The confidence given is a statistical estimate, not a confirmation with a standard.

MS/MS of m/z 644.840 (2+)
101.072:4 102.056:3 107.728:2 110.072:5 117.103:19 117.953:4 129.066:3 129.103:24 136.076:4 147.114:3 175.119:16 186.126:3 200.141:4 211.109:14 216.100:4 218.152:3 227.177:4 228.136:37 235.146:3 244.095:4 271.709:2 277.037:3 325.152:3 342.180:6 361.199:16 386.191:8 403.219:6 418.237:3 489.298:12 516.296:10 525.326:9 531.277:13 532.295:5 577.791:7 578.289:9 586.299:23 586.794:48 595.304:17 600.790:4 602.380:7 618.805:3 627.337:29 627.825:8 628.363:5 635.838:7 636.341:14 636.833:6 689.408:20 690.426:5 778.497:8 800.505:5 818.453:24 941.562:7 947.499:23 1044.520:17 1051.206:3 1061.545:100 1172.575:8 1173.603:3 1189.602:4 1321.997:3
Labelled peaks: 175.12 y1 +R, 361.20 y2 +W, 489.30 y3 +K, 602.38 y4 +L, 689.41 y5 +S, 818.45 y6 +E, 947.50 y7 +E, 1061.55 y8 +N, 531.28 y8++, 1189.60 y9 +Q, 595.30 y9++, 228.14 b2 +VQ, 342.18 b3 +N, 1044.52 y8-NH3, 1172.58 y9-NH3, 586.30 y9-H2O++, 586.79 y9-NH3++, 211.11 b2-NH3, 325.15 b3-NH3, 200.14 a2, 635.84 precursor-H2O++, 216.10 int. NE-CO, 244.10 int. NE, 101.07 Imm-Q, 102.06 Imm-E
Match: VQNEESLKWR - firm
Monoisotopic mass: 1287.6571 Da
Explained intensity: 64%
Bonds covered: 9 of 9
Source protein: tRNA-2-methylthio-N(6)-dimethylallyladenosine synthase (miaB, A0A8S0X5U3)
Observed mass: 1287.665 Da
Residues whose order the peaks leave open: none

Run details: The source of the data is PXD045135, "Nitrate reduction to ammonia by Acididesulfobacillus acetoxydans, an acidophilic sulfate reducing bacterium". Sample origin: Acididesulfobacillus acetoxydans. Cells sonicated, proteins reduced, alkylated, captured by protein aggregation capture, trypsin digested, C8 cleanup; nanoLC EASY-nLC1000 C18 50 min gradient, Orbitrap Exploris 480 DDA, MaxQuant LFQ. For digestion, trypsin was used. Spectra were acquired by HCD fragmentation; the instrument was Orbitrap Exploris 480.